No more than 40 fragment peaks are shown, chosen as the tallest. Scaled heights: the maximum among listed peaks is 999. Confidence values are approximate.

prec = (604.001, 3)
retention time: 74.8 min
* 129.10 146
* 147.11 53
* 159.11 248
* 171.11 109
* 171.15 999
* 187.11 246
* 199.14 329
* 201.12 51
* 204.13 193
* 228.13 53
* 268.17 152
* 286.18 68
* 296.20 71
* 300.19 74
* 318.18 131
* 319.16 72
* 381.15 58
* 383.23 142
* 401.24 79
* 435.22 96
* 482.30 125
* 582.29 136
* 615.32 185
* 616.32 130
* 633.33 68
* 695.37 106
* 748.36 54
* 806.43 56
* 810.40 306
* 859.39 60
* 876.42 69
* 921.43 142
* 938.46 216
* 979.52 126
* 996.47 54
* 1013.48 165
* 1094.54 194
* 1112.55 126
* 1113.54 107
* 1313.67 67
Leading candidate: VVSVLTVVHQDW[Oxidation]LNGK
P(correct): 75%
Competing matches: anything else - 25%
Measured neutral mass: 1808.981 Da
Assigned peaks: [(129.10, "y1-H2O"), (147.11, "y1"), (171.15, "a2"), (187.11, "y2-NH3"), (199.14, "b2"), (201.12, "int. TV"), (204.13, "y2"), (228.13, "int. LN"), (268.17, "b3-H2O"), (286.18, "b3"), (300.19, "int. SVL"), (318.18, "y3"), (381.15, "int. HQD"), (401.24, "int. SVLT"), (633.33, "y5"), (748.36, "y6"), (806.43, "y14 2+"), (859.39, "y7-NH3"), (876.42, "y7"), (1013.48, "y8"), (1094.54, "y9-H2O"), (1112.55, "y9")]

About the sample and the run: This one is from Homo sapiens. Conditions of this sample: material: wound fluid; clinical group: fingertip amputation wound; treatment: silicone finger cap. The peptides come from proteins digested with trypsin. The instrument used was Q Exactive HF.